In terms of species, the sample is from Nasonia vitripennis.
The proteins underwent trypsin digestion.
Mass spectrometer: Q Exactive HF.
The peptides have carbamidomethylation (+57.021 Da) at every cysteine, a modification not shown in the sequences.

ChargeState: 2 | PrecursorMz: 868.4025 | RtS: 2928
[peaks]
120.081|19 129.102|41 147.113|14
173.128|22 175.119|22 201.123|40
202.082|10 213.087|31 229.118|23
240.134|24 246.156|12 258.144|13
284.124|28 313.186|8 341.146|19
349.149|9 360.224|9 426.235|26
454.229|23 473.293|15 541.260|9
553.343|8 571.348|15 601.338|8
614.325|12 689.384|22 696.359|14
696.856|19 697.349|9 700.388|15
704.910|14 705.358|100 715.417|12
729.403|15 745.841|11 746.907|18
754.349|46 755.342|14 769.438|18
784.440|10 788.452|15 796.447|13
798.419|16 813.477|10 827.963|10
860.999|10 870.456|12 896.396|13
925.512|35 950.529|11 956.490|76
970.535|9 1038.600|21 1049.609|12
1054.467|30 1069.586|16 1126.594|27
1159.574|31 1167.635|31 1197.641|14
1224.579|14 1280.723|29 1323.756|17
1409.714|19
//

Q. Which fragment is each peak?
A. 175.119 = y1; 201.123 = a2; 229.118 = b2; 240.134 = int. GLS-18; 246.156 = y2; 258.144 = int. GLS; 284.124 = int. PDA; 341.146 = int. PDAG; 454.229 = int. PDAGL; 541.260 = int. PDAGLS; 601.338 = y5; 705.358 = y14-98^2; 729.403 = y6; 745.841 = y14-17^2; 754.349 = y14^2; 798.419 = y7-98; 896.396 = y7; 956.490 = y9-98; 1054.467 = y9; 1126.594 = y11-98; 1197.641 = y12-98; 1224.579 = y11; 1409.714 = y14-98

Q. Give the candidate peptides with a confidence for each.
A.
* VEPDAGLSAS(ph)QQNLAR, very strong, 98%